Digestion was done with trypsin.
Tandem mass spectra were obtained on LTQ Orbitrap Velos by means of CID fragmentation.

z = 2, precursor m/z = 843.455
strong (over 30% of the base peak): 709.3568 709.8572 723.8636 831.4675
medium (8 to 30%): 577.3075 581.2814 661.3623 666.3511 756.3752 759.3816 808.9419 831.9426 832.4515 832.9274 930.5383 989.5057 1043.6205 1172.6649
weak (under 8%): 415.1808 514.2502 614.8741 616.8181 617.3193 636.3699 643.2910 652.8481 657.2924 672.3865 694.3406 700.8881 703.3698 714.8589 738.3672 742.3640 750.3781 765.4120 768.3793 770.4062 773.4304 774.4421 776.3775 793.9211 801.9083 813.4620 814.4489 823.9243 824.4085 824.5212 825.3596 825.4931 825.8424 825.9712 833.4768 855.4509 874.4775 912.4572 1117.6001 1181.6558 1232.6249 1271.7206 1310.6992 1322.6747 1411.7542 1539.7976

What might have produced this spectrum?
VGEEVEIVGIRETQK
Match probability: 99%

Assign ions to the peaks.
b4 415.18; b5 514.25; y11^2+ 636.37; b6 643.29; y5 661.36; y12^2+ 700.89; b7-H2O 738.37; b7 756.38; y13^2+ 765.41; b14^2+ 770.41; y6 774.44; y14^2+ 793.92; y7-H2O 813.46; y7-NH3 814.45; y7 831.47; b8 855.45; b9 912.46; y8 930.54; y9 1043.62; y10 1172.66; b11 1181.66; y11 1271.72; b12 1310.70; b13 1411.75; b14 1539.80

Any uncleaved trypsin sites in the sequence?
Missed cleavages: 1; C-terminal to R11.

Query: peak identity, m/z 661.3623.
The peak at m/z 661.3623 belongs to y5, i.e. the last 5 residues (RETQK), charge 1+.

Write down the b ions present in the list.
b4, b5, b6, b7, b8, b9, b11, b12, b13 and b14.